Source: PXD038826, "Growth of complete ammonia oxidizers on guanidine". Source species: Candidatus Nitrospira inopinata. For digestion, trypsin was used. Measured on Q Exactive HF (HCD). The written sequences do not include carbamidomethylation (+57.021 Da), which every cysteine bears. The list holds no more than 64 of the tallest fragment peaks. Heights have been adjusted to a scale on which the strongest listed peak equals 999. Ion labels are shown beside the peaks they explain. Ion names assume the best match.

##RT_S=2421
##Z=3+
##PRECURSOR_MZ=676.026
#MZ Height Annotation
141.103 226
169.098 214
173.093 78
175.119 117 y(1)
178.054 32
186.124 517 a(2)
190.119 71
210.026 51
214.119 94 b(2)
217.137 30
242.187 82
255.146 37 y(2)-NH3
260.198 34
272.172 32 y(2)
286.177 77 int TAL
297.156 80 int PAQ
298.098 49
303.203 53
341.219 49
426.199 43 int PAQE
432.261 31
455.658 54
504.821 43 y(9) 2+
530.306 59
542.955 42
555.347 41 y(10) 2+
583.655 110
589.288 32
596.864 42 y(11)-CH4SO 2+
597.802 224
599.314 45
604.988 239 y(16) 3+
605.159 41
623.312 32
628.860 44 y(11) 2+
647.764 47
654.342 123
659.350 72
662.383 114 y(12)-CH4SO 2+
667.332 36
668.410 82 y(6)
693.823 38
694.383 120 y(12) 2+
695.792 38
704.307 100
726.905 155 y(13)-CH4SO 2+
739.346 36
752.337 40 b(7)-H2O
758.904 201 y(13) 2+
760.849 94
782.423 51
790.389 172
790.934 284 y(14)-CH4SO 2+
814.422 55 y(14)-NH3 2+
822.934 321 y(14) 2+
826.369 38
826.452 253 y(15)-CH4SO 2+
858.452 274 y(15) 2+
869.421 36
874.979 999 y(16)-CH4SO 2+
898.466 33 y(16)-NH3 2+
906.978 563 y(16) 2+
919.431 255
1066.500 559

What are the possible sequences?
NVPAQEMM(ox)TALRPVLSPR
How sure: fairly confident, 90%
Runners-up: NVPAQEM(ox)MTALRPVLSPR (doubtful, 5%)